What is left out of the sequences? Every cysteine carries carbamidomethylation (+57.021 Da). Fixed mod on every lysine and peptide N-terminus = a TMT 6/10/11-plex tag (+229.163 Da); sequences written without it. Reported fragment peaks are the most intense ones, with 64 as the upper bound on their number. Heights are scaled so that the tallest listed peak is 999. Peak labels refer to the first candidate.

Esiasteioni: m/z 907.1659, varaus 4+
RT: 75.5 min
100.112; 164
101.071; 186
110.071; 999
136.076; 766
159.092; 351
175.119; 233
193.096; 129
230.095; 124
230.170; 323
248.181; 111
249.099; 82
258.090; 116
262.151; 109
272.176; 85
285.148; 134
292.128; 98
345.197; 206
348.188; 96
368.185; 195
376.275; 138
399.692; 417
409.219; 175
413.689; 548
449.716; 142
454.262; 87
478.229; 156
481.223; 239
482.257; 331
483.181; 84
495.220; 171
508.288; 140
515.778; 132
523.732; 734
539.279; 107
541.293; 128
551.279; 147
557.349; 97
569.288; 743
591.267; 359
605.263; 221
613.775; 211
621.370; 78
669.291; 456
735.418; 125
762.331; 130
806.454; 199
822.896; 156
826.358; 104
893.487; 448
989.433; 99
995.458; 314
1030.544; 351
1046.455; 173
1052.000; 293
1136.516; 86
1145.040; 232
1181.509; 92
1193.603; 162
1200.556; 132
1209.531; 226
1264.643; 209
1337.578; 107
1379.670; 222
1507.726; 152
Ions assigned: 175.12 y1 +R, 262.15 y2 +S, 409.22 y3 +F, 508.29 y4 +V, 621.37 y5 +L, 735.42 y6 +N, 806.45 y7 +A, 893.49 y8 +S, 1030.54 y9 +H, 515.78 y9^2, 1193.60 y10 +Y, 1264.64 y11 +A, 1379.67 y12 +D, 1507.73 y13 +Q, 822.90 y14^2 +H, 995.46 y17^2 +SEE, 1052.00 y18^2 +L, 1145.04 y19^2 +W, 345.20 b1 +D, 482.26 b2 +H, 569.29 b3 +S, 285.15 b3^2, 413.69 b5^2 +PC, 989.43 b6 +Y, 495.22 b6^2, 1046.46 b7 +G, 523.73 b7^2, 1209.53 b8 +Y, 605.26 b8^2, 1337.58 b9 +Q, 669.29 b9^2, 762.33 b10^2 +W, 1181.51 b17^2, 1136.52 y19-NH3^2, 1200.56 y20-NH3^2, 551.28 b3-H2O, 454.26 a2, 541.29 a3, 230.10 int(PC-CO), 258.09 int(PC), 292.13 int(YQ), 483.18 int(SEEH), 101.07 imm. Q, 110.07 imm. H, 136.08 imm. Y, 159.09 imm. W, 230.17 intact tag
ID: DHSPCYGYQWLSEEHQDAYHSANLVFSR, probability 0.99
Chemical formula: C158[13C]4H226N43[15N]O50S
Calculated mass: 3624.6320 Da
Protein: Alpha-2-macroglobulin (A2M, Q7SIH1)
Location: 427-454
Organism: Bos taurus
Neutral mass: 3624.634 Da
Order taken from the database: P4-C5, S12-E14

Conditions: The sample was taken from Bos taurus. Sample conditions: material: serum; time: 12-24 h after calving; mixed groups: retained placenta and physiologic puerperium samples plus pooled internal standard. The peptides result from digestion with trypsin. Instrument: Q Exactive.